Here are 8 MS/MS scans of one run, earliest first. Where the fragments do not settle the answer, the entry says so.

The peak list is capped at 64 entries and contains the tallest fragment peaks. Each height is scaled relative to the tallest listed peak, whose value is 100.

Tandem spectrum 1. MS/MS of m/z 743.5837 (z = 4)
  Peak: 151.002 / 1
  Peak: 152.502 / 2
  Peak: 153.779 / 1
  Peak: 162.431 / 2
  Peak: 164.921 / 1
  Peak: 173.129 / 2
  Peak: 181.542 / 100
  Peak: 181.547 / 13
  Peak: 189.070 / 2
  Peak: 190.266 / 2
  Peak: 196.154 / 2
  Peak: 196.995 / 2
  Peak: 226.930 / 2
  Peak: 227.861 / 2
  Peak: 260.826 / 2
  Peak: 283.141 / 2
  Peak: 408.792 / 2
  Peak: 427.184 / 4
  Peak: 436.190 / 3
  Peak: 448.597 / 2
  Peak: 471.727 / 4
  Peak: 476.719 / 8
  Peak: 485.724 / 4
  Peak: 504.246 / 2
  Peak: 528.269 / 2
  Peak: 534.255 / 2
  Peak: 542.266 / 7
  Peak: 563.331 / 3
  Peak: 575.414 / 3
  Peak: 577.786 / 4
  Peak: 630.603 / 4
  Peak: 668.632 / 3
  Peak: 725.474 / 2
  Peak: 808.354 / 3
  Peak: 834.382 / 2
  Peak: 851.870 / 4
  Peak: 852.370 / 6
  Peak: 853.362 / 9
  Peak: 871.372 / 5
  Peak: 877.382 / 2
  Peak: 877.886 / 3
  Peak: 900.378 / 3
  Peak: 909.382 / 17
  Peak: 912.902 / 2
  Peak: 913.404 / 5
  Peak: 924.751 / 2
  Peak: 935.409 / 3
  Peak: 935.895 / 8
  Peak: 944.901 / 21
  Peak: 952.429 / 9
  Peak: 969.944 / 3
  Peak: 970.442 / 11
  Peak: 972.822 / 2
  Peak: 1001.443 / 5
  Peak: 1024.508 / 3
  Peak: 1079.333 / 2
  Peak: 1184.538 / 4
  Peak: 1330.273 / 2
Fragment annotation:
ion	m/z
y4	563.331
y9	1024.508
y10	1184.538
y13++	808.354
y14++	851.870
y15++	909.382
y16++	944.901
y17++	1001.443
b8	871.372
b8++	436.190
b9	970.442
b9++	485.724
b10++	542.266
b11++	577.786
y9-NH3++	504.246
y15-CH4SO++	877.382
y15-H2O++	900.378
y16-CH4SO++	912.902
y16-H2O++	935.895
b3-H2O	283.141
b8-H2O	853.362
b8-H2O++	427.184
b9-H2O	952.429
b9-H2O++	476.719
y14++ M+1	852.370
y15-CH4SO++ M+1	877.886
y16-CH4SO++ M+1	913.404
Possible identities: {"NSVC(+57.02)HTATVIAN(+0.98)SFM(+15.99)HC(+57.02)GTTSDQFLR": 0.85}
Matched intensity: 47%; From protein: 26S proteasome non-ATPase regulatory subunit 1 (PSMD1, Q99460); Taxon: Homo sapiens; Neutral mass: 2970.306 Da; Order taken from the database: N1-T8, F14-H16, G18-D22, Q23-R26

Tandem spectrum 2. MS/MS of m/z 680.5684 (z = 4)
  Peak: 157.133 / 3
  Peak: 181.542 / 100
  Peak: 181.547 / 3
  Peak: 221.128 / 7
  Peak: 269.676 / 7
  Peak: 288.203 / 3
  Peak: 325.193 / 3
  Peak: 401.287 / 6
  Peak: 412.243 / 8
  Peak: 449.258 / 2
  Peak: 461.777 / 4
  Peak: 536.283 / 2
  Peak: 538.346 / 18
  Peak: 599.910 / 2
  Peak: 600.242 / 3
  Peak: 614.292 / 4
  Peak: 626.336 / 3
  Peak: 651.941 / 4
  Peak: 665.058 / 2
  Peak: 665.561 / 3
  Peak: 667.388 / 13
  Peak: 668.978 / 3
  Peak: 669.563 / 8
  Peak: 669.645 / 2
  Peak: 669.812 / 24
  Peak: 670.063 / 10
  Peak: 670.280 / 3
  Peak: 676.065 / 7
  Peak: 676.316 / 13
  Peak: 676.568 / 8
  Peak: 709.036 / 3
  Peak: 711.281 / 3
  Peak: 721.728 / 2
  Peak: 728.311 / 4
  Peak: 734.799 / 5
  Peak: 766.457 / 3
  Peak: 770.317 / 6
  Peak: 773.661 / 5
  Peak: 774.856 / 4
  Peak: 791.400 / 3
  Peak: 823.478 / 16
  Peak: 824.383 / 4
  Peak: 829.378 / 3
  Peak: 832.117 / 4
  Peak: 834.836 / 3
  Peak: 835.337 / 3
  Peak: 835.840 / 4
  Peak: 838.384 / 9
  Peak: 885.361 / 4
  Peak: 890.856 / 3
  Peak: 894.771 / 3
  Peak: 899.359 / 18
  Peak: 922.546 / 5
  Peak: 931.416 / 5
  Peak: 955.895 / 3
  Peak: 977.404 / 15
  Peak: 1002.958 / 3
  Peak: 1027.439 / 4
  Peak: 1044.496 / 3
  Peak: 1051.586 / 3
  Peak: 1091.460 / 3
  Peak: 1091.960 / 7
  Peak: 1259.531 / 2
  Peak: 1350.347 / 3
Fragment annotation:
ion	m/z
y2	288.203
y3	401.287
y4	538.346
y4++	269.676
y5	667.388
y6	766.457
y7	823.478
y7++	412.243
y8	922.546
y8++	461.777
y9	1051.586
y11++	626.336
y15++	838.384
y18++	1002.958
y18+++	668.978
y22+++	824.383
b5	614.292
b8	931.416
b9	1044.496
b12++	670.280
b13++	734.799
b14++	770.317
b15++	834.836
b16++	899.359
b18++	977.404
b20++	1091.460
b21+++	773.661
y5-H2O++	325.193
y15-H2O++	829.378
a2	221.128
precursor-H2O++++	676.065
precursor-NH3++++	676.316
precursor-NH3++++ M+1	676.568
b15++ M+1	835.337
b15++ M+2	835.840
b20++ M+1	1091.960
Possible identities: {"TFEHVTSEIGAEEAEEVGVEHLLR and a calcium ion in place of two protons (+37.947 Da), position not fixed by the fragments": 0.90}
From protein: 26S proteasome non-ATPase regulatory subunit 7 (PSMD7, P51665); Taxon: Homo sapiens; Neutral mass: 2718.244 Da

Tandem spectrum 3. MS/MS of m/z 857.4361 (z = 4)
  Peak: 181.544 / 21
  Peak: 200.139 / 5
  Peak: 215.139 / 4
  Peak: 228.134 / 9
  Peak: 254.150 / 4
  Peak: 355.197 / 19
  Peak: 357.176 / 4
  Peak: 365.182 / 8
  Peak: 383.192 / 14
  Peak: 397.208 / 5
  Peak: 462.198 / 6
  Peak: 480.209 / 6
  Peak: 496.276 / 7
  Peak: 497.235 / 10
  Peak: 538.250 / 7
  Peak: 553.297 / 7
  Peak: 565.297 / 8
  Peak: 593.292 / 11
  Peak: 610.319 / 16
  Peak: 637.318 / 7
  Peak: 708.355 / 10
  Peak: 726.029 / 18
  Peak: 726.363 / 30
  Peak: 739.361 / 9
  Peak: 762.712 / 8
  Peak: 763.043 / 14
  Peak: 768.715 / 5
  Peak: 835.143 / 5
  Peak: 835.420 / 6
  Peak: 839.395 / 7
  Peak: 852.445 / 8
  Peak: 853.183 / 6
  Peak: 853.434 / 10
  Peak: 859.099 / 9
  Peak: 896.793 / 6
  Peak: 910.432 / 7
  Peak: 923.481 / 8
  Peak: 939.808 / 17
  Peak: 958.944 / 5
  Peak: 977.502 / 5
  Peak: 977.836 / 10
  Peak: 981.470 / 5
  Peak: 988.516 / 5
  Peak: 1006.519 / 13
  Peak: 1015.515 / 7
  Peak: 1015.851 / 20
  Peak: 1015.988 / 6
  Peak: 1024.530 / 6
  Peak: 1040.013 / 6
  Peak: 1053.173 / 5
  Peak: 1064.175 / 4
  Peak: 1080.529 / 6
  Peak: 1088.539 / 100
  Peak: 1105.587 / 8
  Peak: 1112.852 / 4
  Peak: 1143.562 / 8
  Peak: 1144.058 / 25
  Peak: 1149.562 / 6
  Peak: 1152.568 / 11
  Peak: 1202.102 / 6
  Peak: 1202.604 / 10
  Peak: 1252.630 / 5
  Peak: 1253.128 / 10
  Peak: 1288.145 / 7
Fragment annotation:
ion	m/z
y8	988.516
y17++	1040.013
y18++	1088.539
y18+++	726.029
y19++	1152.568
y19+++	768.715
y20++	1202.102
y21++	1252.630
y21+++	835.420
y22++	1288.145
y22+++	859.099
y23+++	896.793
y24+++	939.808
y25+++	977.502
y26+++	1015.515
b4	383.192
b5	497.235
b6	610.319
b7	739.361
b8	852.445
b9	923.481
b10	1024.530
y19-H2O++	1143.562
y19-NH3++	1144.058
b4-H2O	365.182
b5-NH3	480.209
b6-NH3	593.292
b10-H2O	1006.519
b11-H2O	1105.587
a3	254.150
a4	355.197
precursor-NH3++++	853.183
int. NI-CO	200.139
int. NI	228.134
int. NIE	357.176
y18+++ M+1	726.363
precursor-NH3++++ M+1	853.434
y25+++ M+1	977.836
y26+++ M+1	1015.851
y20++ M+1	1202.604
y21++ M+1	1253.128
Possible identities: {"LN(-17.03)ATNIELATVQPGQNFHMFTKEELEEVIK": 0.20, "LNATN(-17.03)IELATVQPGQNFHMFTKEELEEVIK": 0.10}
Positional isomers that this scan does not fully resolve.
Neutral mass: 3425.715 Da

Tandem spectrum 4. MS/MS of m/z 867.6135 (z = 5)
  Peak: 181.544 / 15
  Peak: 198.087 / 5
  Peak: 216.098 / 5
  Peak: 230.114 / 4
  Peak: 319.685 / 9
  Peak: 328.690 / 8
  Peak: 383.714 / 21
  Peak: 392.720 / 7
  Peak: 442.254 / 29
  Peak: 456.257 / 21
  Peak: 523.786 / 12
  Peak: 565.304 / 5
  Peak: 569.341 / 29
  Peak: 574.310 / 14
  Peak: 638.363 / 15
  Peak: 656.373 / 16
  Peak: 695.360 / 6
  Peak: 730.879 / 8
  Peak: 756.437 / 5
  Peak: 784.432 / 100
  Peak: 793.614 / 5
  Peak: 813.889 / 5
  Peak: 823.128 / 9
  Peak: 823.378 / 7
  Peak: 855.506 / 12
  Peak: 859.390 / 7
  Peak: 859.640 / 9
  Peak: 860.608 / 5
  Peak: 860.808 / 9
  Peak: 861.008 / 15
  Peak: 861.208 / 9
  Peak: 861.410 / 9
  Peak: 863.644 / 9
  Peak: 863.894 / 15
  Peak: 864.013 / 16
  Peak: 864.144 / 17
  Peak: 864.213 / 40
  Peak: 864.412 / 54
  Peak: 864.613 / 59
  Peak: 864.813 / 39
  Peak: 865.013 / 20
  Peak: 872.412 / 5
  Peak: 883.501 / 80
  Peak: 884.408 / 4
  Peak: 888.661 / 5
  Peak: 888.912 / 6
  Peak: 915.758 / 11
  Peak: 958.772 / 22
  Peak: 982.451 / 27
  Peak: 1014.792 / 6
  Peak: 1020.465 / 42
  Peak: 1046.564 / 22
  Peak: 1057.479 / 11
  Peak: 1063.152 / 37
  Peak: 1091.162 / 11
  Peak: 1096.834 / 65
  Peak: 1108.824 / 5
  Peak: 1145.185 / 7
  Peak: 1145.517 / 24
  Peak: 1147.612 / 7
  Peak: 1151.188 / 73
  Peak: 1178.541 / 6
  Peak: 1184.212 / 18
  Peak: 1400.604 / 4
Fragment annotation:
ion	m/z
y12	1400.604
y14++	813.889
y23+++	915.758
y24+++	958.772
y25+++	982.451
y26+++	1020.465
y27+++	1063.152
y28+++	1096.834
y29+++	1151.188
y30+++	1184.212
b4	456.257
b5	569.341
b6	656.373
b6++	328.690
b7	784.432
b7++	392.720
b8	883.501
b8++	442.254
b9	1046.564
b9++	523.786
b10	1147.612
b10++	574.310
b12++	695.360
b13++	730.879
b6-H2O	638.363
b6-H2O++	319.685
b7-H2O++	383.714
b10-H2O++	565.304
a7	756.437
a8	855.506
precursor-H2O^5	864.013
precursor-NH3^5	864.213
int. SQ-H2O	198.087
int. SQ	216.098
int. TQ	230.114
precursor-NH3^5 M+1	864.412
precursor-NH3^5 M+2	864.613
precursor-NH3^5 M+3	864.813
Possible identities: {"RIADISQVYTQNAEMRPLGC(+57.02)C(+57.02)MILIGIDEEQGPQVYK with a calcium ion in place of two protons (+37.947 Da) (unlocalised)": 0.40}
Neutral mass: 4333.031 Da

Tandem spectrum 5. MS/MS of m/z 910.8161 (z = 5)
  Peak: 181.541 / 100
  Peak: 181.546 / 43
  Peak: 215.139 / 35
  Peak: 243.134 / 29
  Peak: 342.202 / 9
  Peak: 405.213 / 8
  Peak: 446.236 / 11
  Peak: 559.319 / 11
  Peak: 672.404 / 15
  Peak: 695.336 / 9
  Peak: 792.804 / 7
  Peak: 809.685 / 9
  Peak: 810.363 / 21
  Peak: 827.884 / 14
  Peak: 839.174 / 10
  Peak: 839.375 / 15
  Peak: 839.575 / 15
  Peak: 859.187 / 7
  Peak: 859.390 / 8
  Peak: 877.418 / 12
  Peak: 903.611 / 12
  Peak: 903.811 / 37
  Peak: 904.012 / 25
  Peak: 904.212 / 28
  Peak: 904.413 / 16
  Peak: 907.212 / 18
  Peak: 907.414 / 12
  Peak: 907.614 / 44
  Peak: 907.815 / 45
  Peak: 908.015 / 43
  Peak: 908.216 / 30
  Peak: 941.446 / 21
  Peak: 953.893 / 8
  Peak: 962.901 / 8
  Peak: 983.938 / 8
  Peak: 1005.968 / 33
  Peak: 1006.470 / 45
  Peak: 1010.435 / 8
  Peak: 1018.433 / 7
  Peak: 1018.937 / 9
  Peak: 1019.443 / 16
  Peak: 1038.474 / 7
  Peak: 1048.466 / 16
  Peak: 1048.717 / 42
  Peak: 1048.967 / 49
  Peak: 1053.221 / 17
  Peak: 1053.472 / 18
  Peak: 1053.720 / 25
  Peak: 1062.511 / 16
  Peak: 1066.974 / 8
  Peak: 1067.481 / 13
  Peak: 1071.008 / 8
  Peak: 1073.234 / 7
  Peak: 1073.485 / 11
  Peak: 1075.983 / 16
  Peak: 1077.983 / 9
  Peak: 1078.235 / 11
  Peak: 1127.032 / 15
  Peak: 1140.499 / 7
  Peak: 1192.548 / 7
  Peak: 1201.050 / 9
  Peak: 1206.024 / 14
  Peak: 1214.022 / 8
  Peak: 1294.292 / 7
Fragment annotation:
ion	m/z
y6	695.336
y7	810.363
y9	1038.474
y14++	827.884
y15++	877.418
y16++	941.446
y17++	1005.968
y18++	1062.511
y19++	1127.032
b2	243.134
b3	342.202
b17++	962.901
b18++	1019.443
b19++	1075.983
b21++	1214.022
b21+++	809.685
b17-H2O++	953.893
b18-H2O++	1010.435
b19-H2O++	1066.974
b19-NH3++	1067.481
b20-H2O++	1140.499
a2	215.139
precursor-H2O^5	907.212
precursor-NH3^5	907.414
precursor-NH3^5 M+1	907.614
precursor-NH3^5 M+2	907.815
precursor-NH3^5 M+3	908.015
y17++ M+1	1006.470
Possible identities: {"EIVPYNMAHNAEHEACDLLM(+15.99)EIEQVDMLEKDIDENAYAK": 0.90}
Matched intensity: 44%; From protein: 26S proteasome non-ATPase regulatory subunit 2 (PSMD2, Q13200); Taxon: Homo sapiens; Neutral mass: 4549.044 Da; Order taken from the database: E1-I2, P4-D17, D26-K30, D31-I32, E34-K39

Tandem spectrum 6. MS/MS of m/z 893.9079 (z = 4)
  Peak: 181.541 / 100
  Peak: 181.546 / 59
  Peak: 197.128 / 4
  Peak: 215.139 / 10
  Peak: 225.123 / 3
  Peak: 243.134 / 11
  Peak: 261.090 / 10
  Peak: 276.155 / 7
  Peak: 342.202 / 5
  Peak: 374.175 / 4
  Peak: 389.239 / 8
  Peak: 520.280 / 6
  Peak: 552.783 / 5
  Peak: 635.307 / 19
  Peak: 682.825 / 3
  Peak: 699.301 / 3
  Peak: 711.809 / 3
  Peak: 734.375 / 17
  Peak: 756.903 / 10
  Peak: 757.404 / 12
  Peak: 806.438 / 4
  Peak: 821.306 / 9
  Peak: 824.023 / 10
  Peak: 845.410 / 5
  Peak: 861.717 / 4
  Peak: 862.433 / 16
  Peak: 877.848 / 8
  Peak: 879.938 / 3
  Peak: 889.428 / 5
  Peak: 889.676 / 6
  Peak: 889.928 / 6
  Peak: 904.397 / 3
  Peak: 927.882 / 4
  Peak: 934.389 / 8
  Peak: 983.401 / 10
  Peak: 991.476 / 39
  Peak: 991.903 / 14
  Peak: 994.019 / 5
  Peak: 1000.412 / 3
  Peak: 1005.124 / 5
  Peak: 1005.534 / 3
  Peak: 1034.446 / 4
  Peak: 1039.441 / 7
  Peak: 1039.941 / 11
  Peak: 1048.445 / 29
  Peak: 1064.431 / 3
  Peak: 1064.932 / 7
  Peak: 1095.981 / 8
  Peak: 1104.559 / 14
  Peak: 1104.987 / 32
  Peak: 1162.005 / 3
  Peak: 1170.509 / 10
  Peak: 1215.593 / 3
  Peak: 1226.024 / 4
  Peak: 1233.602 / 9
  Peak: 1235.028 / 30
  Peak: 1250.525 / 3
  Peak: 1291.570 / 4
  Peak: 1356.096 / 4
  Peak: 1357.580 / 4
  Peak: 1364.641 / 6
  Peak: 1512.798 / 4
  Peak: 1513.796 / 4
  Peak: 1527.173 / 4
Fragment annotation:
ion	m/z
y2	276.155
y3	389.239
y4	520.280
y5	635.307
y6	734.375
y7	862.433
y8	991.476
y9	1104.559
y9++	552.783
y10	1233.602
y11	1364.641
y11++	682.825
b2	243.134
b3	342.202
b16++	934.389
b17++	991.903
b18++	1048.445
b18+++	699.301
b19++	1104.987
b21++	1235.028
b22++	1291.570
b23++	1356.096
b23+++	904.397
b26++	1527.173
y7-NH3	845.410
y10-H2O	1215.593
b2-H2O	225.123
b18-H2O++	1039.441
b18-NH3++	1039.941
b19-H2O++	1095.981
b20-NH3++	1162.005
b21-H2O++	1226.024
a2	215.139
int. VP	197.128
int. ME	261.090
int. LME	374.175
Possible identities: {"EIVPYNMAHN(+0.98)AEHEAC(+57.02)DLLMEIEQVDMLEK": 0.40, "EIVPYN(+0.98)MAHNAEHEAC(+57.02)DLLMEIEQVDMLEK": 0.35}
Positional isomers that this scan does not fully resolve.
Neutral mass: 3571.602 Da

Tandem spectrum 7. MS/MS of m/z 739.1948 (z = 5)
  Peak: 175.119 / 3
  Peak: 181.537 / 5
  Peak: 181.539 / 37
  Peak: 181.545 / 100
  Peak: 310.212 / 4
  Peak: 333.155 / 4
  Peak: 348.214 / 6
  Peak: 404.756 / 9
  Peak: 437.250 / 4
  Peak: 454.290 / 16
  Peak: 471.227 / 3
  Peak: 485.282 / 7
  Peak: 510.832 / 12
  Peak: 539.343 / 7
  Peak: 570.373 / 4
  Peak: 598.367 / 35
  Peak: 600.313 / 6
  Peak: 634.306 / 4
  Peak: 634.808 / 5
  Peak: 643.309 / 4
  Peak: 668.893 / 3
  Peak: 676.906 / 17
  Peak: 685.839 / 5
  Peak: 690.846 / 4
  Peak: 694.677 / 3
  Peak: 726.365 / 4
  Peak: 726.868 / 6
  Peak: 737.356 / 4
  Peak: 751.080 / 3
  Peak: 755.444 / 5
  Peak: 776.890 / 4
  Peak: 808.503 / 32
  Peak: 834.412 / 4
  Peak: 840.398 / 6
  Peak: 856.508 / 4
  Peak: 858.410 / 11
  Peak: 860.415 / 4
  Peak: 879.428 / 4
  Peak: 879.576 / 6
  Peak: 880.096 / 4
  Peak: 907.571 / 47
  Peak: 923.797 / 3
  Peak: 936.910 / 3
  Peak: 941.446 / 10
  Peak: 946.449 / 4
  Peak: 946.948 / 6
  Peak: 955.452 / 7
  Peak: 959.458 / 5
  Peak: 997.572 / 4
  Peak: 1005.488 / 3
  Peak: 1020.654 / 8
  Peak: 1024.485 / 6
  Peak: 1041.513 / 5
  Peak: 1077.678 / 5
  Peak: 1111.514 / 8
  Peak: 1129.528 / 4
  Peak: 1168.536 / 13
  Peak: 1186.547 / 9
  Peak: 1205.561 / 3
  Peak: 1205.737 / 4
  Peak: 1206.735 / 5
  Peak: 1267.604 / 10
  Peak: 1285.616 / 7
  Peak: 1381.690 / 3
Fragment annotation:
ion	m/z
y1	175.119
y3	437.250
y4	600.313
y7	858.410
y8	941.446
y8++	471.227
y10	1129.528
y11	1186.547
y12	1285.616
y12++	643.309
b4	485.282
b5	598.367
b6++	348.214
b7	808.503
b7++	404.756
b8	907.571
b8++	454.290
b9	1020.654
b9++	510.832
b10	1077.678
b10++	539.343
b11	1205.737
b12++	676.906
y7-H2O	840.398
y9-H2O	1024.485
y10-H2O	1111.514
y11-H2O	1168.536
y12-H2O	1267.604
y12-H2O++	634.306
y13-H2O++	690.846
y14-H2O++	726.365
y15-H2O++	776.890
y16-NH3++	834.412
y18-H2O++	955.452
y19-NH3++	1005.488
a5	570.373
a8	879.576
int. PLV	310.212
int. GQF	333.155
y12-H2O++ M+1	634.808
y14-H2O++ M+1	726.868
b11 M+1	1206.735
Possible identities: {"RIQSIPLVIGQFLEAVDQNTAIVGSTT(-18.01)GSNYYVR": 0.40, "RIQSIPLVIGQFLEAVDQNTAIVGST(-18.01)TGSNYYVR": 0.40}
Positional isomers that this scan does not fully resolve.
Neutral mass: 3690.938 Da

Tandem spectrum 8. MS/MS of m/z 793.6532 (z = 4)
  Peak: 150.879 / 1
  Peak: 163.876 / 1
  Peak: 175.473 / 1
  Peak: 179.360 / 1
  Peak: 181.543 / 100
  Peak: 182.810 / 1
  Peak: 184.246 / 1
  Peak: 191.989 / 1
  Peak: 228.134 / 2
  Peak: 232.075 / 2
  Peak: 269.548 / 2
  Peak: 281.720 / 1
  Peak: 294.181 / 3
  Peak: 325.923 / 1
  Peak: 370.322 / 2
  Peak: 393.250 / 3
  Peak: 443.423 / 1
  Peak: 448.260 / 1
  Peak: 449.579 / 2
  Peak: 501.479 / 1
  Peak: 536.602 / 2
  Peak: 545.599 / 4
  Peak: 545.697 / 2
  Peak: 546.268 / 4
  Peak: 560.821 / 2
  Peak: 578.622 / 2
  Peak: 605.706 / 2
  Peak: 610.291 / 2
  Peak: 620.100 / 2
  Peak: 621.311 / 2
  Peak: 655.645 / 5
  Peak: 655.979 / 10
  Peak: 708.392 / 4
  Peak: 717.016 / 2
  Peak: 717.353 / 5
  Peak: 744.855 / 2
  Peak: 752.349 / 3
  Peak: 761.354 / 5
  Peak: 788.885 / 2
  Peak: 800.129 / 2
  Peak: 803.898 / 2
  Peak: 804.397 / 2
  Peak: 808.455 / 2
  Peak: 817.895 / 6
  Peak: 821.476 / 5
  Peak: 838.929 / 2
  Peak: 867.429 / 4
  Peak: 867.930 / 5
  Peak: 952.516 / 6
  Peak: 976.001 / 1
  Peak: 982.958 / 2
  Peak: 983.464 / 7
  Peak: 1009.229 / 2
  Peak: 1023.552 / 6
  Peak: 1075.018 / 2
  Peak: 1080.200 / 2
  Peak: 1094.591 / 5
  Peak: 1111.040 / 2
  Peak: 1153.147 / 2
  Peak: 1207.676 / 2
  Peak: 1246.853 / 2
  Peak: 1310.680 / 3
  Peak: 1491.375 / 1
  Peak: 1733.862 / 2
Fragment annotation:
ion	m/z
y2	294.181
y3	393.250
y6	708.392
y7	821.476
y8	952.516
y9	1023.552
y10	1094.591
y11	1207.676
y12	1310.680
b10++	610.291
b13++	761.354
b14++	817.895
b14+++	545.599
b15	1733.862
b15++	867.429
b15+++	578.622
b16+++	621.311
b17++	982.958
b17+++	655.645
b19++	1075.018
b19+++	717.016
b13-H2O++	752.349
b17+++ M+1	655.979
b19+++ M+1	717.353
b15++ M+1	867.930
Possible identities: {"HLEEHVDVLM(+15.99)TSNIVQCLAAMLDTVVFK": 0.85}
Matched intensity: 36%; From protein: 26S proteasome non-ATPase regulatory subunit 14 (PSMD14, O00487); Taxon: Homo sapiens; Neutral mass: 3170.584 Da; Order taken from the database: H1-M10, T11-N13, D23-V25, F27-K28

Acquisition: Organism: Homo sapiens. Proteasomes in HCT116 cells with a biotin-tagged RPN11 subunit were crosslinked in situ with SDA and UV light. Crosslinked proteasomes were pulled down and analysed by crosslinking mass spectrometry to map interactions. Crosslinked peptides were enriched by size-exclusion and strong cation exchange fractionation. Enzyme: trypsin. Spectra from Orbitrap Eclipse.